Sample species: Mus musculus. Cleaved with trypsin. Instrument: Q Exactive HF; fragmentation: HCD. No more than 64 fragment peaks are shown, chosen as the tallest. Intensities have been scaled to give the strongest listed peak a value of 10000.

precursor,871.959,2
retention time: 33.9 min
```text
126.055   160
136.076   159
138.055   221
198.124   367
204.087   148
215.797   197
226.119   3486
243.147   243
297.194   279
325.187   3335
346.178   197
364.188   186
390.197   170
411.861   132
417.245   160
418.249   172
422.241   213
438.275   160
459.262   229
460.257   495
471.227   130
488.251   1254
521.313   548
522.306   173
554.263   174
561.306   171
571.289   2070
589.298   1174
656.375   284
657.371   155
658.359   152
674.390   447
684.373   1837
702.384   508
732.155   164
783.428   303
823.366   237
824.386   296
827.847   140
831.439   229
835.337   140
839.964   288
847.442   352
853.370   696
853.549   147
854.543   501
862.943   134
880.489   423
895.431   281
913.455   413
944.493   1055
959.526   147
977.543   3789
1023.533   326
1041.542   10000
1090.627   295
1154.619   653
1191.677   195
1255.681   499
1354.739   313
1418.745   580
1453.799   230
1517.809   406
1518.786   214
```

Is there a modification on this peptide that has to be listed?
Yes, the peptide has oxidation on M13.

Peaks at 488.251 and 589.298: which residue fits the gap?
The step is 101.047; threonine (T) has residue mass 101.048 and matches it.

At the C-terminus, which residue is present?
K = lysine.

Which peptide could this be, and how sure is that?
PQVYTIPPPKEQM[+15.9949]AK
Match confidence: 95%
Other contenders: none close

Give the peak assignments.
1041.54 = y9; 977.54 = y9-CH4SO; 226.12 = b2; 325.19 = b3; 571.29 = b5-H2O; 684.37 = b6-H2O; 488.25 = b4; 589.30 = b5; 944.49 = y8; 1154.62 = y10; 1418.75 = y12; 702.38 = b6; 1255.68 = y11; 460.26 = a4; 674.39 = a6; 880.49 = y8-CH4SO; 1517.81 = y13; 198.12 = a2; 847.44 = y7; 1023.53 = y9-H2O; 1354.74 = y12-CH4SO; 1090.63 = y10-CH4SO; 839.96 = p-CH4SO^2; 297.19 = a3; 346.18 = int(VYT-H2O); 1191.68 = y11-CH4SO; 364.19 = int(VYT); 561.31 = a5; 136.08 = immonium Y; 471.23 = b4-NH3

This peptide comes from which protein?
Ig gamma-1 chain C region, membrane-bound form (Ighg1, P01869), residues 223 to 237 (other genes whose proteins hold it: 4).

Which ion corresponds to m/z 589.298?
The ion at m/z 589.298 is b5, corresponding to the first 5 residues (PQVYT), charge 1+.

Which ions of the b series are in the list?
b2, b3, b4, b5 and b6.